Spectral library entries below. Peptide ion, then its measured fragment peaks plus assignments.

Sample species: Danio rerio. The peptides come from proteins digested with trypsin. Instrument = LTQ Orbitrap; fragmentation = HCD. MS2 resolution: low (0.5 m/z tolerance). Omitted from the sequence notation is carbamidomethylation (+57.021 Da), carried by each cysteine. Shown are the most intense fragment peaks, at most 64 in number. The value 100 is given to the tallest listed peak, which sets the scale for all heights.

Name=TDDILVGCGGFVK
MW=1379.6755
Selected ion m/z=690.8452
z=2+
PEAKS
(724.29,100) "y7"
(332.13,99) "b3"
(936.45,90) "y9"
(823.37,88) "y8"
(576.35,56)
(445.25,35) "b4"
(417.22,33) "a4"
(824.41,32) "y8 isotope"
(937.46,30) "y9 isotope"
(725.31,27) "y7 isotope"
(217.18,21) "b2"
(682.44,21)
(575.67,19)
(558.30,19) "b5"
(175.14,19)
(393.18,18) "y3"
(1164.60,16) "y11"
(159.13,16)
(136.07,16)
(1049.61,16) "y10"
(201.14,15)
(578.38,14)
(507.31,13) "y5"
(706.49,13)
(811.89,12)
(230.12,12)
(681.63,12)
(745.35,11)
(272.12,11)
(744.46,11)
(530.32,11) "a5"
(667.28,11) "y6"
(333.09,10)
(394.20,10)
(858.53,10)
(399.20,9)
(970.57,9)
(246.22,9) "y2"
(229.24,8) "y2-NH3"
(1206.59,8) "a12"
(969.44,8)
(826.41,8)
(1165.62,7) "y11 isotope"
(130.18,7) "y1-NH3"
(857.50,7)
(147.19,7) "y1"
(427.18,7) "b4-H2O"
(968.64,7)
(371.32,7)
(171.18,7)
(457.34,6)
(971.62,6)
(431.20,6)
(494.51,6)
(1129.56,4)
(1009.46,4)
(746.30,4)
(1178.67,4)
(1110.52,4)
(1050.55,4) "y10 isotope"
(1026.56,3)
(1078.81,3)
(1134.61,3)
(1036.55,3)
Confidence: very high

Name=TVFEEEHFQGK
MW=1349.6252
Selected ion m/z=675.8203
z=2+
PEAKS
(173.09,100) "a2"
(575.89,68) "y9++"
(1150.45,64) "y9"
(201.21,43) "b2"
(1151.46,40) "y9 isotope"
(288.16,38)
(1063.46,25)
(666.71,25) "p-H2O++"
(874.37,24) "y7"
(1003.44,22) "y8"
(616.35,18) "y5"
(479.24,17) "y4"
(1004.44,14) "y8 isotope"
(204.19,12) "y2"
(1062.36,12)
(554.57,11)
(947.34,11)
(249.00,11)
(745.39,10) "y6"
(120.16,9) "imm. F"
(1133.50,9) "y9-NH3"
(793.31,8)
(277.10,8)
(332.23,8) "y3"
(672.25,8)
(129.19,8) "y1-H2O"
(289.12,8)
(174.15,7)
(611.33,7)
(985.39,7) "y8-H2O"
(566.83,7)
(875.32,7) "y7 isotope"
(819.36,7)
(570.34,7)
(406.24,6)
(1022.41,6)
(502.40,6) "y8++"
(315.28,6) "y3-NH3"
(535.22,6)
(820.26,6)
(314.14,6) "y3-H2O"
(746.56,6) "y6 isotope"
(147.06,5) "y1"
(1147.54,5) "b9"
(1108.46,5)
(348.27,5) "b3"
(986.43,5)
(396.08,5)
(1132.56,5) "y9-H2O"
(857.27,5)
(872.27,5) "b7"
(727.38,4) "y6-H2O"
(186.12,4) "y2-H2O"
(1064.53,4)
(397.46,4)
(738.77,4)
(908.48,4)
(429.14,4)
(459.10,4)
(948.47,4)
(909.47,3)
(493.83,3)
(461.24,3) "y4-H2O"
(788.45,3)
Confidence: very high

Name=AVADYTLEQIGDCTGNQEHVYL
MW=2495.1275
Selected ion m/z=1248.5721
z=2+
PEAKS
(1392.58,100) "y12"
(1393.59,88) "y12 isotope"
(991.40,42) "b9"
(1394.53,40)
(1505.71,37) "y13"
(734.25,37) "b7"
(1098.51,37)
(1220.50,35) "y10"
(863.43,33) "b8"
(1336.50,30)
(1506.73,28) "y13 isotope"
(171.25,26) "b2"
(357.12,24) "b4"
(999.38,24)
(520.25,23) "b5"
(603.34,23) "b6-H2O"
(959.46,22) "y8"
(433.19,20)
(621.28,19) "b6"
(622.27,19)
(531.29,19) "y4"
(697.11,18)
(917.57,18)
(992.34,18) "b9 isotope"
(1375.56,18) "y12-NH3"
(926.35,17)
(451.19,17)
(1221.44,17) "y10 isotope"
(665.27,16)
(1258.82,16)
(635.25,16)
(1507.61,15)
(136.14,15) "imm. Y"
(717.38,15) "b7-NH3"
(421.13,15)
(1617.65,15)
(477.17,14)
(1261.55,14)
(1335.59,14) "y11"
(1876.73,14)
(1099.44,14)
(716.49,14) "b7-H2O"
(286.23,14)
(143.13,13) "a2"
(1070.39,13) "y18++"
(1762.73,13) "y15"
(492.34,13) "a5"
(522.23,13)
(846.30,12)
(764.39,12)
(339.20,12) "b4-H2O"
(1105.52,12)
(475.12,12)
(1633.76,12) "y14"
(827.49,11)
(1060.47,11) "y9"
(593.21,11) "a6"
(1764.01,11)
(788.57,11) "y6"
(1089.50,11)
(350.17,11)
(1062.17,10)
(845.40,10) "b8-H2O"
(344.18,10)
Confidence: very high